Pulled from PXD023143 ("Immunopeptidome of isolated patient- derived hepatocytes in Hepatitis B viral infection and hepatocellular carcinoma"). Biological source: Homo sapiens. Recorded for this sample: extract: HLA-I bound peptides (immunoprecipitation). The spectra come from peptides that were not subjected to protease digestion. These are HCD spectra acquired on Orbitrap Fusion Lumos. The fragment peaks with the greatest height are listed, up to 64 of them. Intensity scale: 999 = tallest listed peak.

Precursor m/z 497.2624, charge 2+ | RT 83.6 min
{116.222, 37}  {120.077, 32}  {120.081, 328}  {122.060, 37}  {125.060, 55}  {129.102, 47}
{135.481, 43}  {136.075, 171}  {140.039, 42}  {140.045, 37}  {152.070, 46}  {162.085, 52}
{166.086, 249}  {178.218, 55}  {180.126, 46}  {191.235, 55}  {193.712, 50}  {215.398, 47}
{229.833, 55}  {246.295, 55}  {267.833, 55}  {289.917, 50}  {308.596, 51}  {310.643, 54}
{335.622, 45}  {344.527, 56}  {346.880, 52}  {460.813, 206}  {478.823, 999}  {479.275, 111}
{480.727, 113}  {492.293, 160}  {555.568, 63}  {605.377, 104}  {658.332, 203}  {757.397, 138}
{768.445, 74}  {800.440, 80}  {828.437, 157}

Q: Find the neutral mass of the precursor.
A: The expression (m/z − 1.00728) × 2 evaluates to 992.510 Da.

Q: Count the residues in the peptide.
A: 8 residues long.

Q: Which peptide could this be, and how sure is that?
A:
* (-17.03)-QNYLRVAF, 0.99

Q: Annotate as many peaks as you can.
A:
166.086 → y1
492.293 → y4
605.377 → y5
768.445 → y6
658.332 → b5
757.397 → b6
828.437 → b7
800.440 → a7
120.081 → F immonium
136.075 → Y immonium

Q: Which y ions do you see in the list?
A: y1, y4, y5 and y6.

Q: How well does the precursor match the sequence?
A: The calculated m/z equals 497.2613; accordingly, the error equals +2.3 ppm.